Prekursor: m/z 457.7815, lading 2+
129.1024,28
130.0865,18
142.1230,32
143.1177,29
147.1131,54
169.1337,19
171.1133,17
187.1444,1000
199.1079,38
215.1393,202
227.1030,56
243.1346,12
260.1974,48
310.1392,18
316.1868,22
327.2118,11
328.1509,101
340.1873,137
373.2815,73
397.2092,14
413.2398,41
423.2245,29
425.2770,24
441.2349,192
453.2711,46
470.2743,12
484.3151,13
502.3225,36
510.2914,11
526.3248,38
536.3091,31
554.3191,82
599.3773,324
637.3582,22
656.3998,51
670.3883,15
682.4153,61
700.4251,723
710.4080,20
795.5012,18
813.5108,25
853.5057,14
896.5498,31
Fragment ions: 147.11 (y1 +K); 260.20 (y2 +I); 373.28 (y3 +L); 502.32 (y4 +E); 599.38 (y5 +P); 700.43 (y6 +T); 813.51 (y7 +I); 215.14 (b2 +TI); 316.19 (b3 +T); 413.24 (b4 +P); 129.10 (y1-H2O); 130.09 (y1-NH3); 484.32 (y4-H2O); 682.42 (y6-H2O); 795.50 (y7-H2O); 637.36 (b6-H2O); 187.14 (a2); 171.11 (TP-CO internal); 199.11 (TP internal); 227.10 (PE internal); 243.13 (EL internal); 310.14 (TPE-H2O internal); 328.15 (TPE internal); 340.19 (PEL internal); 441.23 (ITPE internal); 453.27 (PELI internal)
First choice: TITPELIK
Confidence in the match: firm, 99%
Could also be: none
Mods: none; Theoretical neutral mass: 913.5484 Da; Error: +0.0 ppm; Matched intensity: 88%; Cleavages seen: 7 of 7; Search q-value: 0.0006; Source protein: Maternal protein tudor-like isoform X1 (LOC113498000, A0A7E5VZE7); Protein positions: 616-623; Observed mass: 913.548 Da

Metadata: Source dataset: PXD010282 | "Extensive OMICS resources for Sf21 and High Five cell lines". The study covers Spodoptera frugiperda and Trichoplusia ni. The sample: strain: High Five; material: cells; extract: tryptic peptides, high pH reversed-phase prefractionated; method: MaxQuant Andromeda peak list, HCD FTMS. The proteins underwent trypsin digestion. Peaks come from MaxQuant's processed lists, in which most multiply charged fragments are given as 1+.